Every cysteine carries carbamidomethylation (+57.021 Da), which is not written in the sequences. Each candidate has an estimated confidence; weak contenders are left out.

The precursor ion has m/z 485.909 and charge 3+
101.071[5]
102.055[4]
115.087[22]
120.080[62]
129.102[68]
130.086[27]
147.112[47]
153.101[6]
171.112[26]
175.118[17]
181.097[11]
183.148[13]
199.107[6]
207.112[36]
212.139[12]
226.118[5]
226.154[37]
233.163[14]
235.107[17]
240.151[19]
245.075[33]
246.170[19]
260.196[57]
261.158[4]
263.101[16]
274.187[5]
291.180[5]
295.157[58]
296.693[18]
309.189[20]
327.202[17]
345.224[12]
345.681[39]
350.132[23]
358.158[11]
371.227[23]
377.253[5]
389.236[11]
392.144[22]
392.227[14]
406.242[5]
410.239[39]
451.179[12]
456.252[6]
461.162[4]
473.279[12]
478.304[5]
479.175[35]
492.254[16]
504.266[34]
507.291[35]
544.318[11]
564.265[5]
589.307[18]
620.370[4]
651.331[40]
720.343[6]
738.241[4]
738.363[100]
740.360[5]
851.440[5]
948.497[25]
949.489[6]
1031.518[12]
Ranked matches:
#1 T(+79.97)PKTPLSFDEIK, 0.55
#2 TPKT(+79.97)PLSFDEIK, 0.40
The doubt is over which residue is modified.
Assigned peaks, taking the likeliest candidate:
y6 738.363
y1-H2O 129.102
F immonium 120.080
y2 260.196
y1 147.112
y5 651.331
b4-H3PO4 410.239
PK internal 226.154
SF-CO internal 207.112
SFDE internal 479.175
b5-H3PO4 507.291
y4 504.266
DE internal 245.075
y1-NH3 130.086
TP-CO internal 171.112
y8 948.497
SFD internal 350.132
y3-H2O 371.227
FDE internal 392.144
b3-H3PO4 309.189
PKT internal 327.202
SF internal 235.107
FD internal 263.101
b2-H3PO4 181.097
y3 389.236
DEI internal 358.158
TP internal 199.107
y8 iso1 949.489
y6-H2O 720.343
y7 851.440
E immonium 102.055
b6-H3PO4 620.370

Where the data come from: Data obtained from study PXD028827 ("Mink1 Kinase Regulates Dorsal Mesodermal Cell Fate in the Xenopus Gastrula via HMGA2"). Sample from Xenopus tropicalis. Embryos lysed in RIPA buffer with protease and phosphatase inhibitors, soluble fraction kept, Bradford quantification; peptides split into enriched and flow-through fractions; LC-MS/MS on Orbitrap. Conditions of this sample: material: whole embryo lysate, soluble fraction; genotype: mink1 crispant; treatment: Cas9 with mink1 sgRNA injection; time: stage 10. MS instrument: LTQ Orbitrap Elite.